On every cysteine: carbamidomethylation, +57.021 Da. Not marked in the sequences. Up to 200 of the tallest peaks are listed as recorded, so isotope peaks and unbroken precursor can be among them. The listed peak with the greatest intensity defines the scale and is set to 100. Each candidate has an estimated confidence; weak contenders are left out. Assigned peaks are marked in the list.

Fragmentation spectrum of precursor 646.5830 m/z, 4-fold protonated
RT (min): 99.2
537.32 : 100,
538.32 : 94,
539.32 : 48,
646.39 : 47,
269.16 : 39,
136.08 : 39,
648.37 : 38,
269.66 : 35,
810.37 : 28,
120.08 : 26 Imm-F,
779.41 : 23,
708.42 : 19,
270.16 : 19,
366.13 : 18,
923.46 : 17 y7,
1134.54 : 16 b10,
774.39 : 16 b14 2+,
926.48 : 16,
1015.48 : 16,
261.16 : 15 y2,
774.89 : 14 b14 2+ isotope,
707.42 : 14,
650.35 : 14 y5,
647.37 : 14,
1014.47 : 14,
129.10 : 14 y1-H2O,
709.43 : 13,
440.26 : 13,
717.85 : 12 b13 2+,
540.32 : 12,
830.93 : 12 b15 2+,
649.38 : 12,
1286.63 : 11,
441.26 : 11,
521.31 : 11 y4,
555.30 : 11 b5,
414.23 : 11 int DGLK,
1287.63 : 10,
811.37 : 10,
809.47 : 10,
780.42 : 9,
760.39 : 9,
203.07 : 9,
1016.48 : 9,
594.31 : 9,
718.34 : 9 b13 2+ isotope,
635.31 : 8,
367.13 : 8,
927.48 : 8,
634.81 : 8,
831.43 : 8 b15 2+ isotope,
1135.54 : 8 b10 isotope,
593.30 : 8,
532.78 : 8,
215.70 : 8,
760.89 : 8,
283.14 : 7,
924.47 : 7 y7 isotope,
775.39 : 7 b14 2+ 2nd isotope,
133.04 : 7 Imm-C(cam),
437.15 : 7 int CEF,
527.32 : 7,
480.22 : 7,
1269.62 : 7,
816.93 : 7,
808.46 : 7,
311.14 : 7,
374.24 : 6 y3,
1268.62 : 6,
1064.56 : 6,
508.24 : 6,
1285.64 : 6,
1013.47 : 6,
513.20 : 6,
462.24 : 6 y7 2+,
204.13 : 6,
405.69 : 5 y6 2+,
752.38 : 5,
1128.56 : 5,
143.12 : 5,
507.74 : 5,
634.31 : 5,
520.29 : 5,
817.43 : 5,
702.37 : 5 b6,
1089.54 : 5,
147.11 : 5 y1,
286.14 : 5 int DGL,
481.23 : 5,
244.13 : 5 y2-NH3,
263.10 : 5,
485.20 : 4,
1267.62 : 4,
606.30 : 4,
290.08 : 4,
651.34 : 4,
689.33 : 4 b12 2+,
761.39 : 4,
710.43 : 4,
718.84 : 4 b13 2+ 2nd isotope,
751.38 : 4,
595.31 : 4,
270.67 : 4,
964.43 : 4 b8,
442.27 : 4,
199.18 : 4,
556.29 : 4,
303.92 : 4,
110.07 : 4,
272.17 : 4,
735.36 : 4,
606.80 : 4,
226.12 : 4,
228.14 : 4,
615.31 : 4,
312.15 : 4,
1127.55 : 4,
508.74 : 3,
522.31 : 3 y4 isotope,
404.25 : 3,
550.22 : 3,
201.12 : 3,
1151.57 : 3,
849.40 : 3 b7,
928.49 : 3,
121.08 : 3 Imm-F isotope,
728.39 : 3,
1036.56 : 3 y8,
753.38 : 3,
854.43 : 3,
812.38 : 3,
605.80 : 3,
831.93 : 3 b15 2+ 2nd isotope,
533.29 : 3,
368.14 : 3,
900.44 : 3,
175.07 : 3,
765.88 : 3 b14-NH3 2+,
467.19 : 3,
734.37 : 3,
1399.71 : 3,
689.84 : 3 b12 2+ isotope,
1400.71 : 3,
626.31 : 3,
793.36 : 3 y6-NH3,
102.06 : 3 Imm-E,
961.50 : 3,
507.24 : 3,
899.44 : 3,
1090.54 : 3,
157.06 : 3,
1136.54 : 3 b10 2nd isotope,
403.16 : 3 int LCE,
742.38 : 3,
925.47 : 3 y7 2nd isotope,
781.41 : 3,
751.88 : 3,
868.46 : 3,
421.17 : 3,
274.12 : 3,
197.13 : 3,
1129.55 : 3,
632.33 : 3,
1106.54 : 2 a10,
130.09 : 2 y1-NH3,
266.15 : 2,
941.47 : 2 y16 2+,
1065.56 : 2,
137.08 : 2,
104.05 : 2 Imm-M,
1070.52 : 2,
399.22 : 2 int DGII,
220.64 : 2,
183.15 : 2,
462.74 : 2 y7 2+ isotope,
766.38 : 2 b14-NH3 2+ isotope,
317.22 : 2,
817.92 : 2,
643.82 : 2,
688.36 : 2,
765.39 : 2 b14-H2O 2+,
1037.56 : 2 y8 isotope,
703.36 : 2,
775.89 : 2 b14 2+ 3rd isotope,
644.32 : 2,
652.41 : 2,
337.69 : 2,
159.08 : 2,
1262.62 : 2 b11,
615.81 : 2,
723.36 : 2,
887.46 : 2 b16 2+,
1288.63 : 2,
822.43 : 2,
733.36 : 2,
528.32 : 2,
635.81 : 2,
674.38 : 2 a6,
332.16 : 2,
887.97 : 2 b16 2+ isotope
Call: RIGNNFM(ox)DGLKDGIILCEFINK
Confidence: 99%
Close rivals: none in contention
Mods: oxidation on M7
Formula: C113H183N31O34S2
Monoisotopic mass: 2582.2985 Da
Error: +1.7 ppm
Bonds covered: 16 of 21
Protein: Calponin-1 (Cnn1, Q08091)
Protein positions: 45-66
Observed mass: 2582.303 Da
Order taken from the database: R1-N5, G9-L10
Apparently also in the isolation window: SDYFMPFSIGK, 2+, precursor 646.31. Ions: b2 = 203.07, y2 = 204.13, y3 = 317.22, b3 = 366.13, y4 = 404.25, b4 = 513.20, y6 = 648.37, y7 = 779.41, y8 = 926.48, y9 = 1089.54

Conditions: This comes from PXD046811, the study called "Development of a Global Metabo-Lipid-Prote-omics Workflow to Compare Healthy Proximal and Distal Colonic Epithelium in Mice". Material from Mus musculus was analysed. Conditions of this sample: genotype: wild type; health: healthy. The proteins underwent trypsin digestion. Acquisition details: instrument Q Exactive HF-X, fragmentation HCD.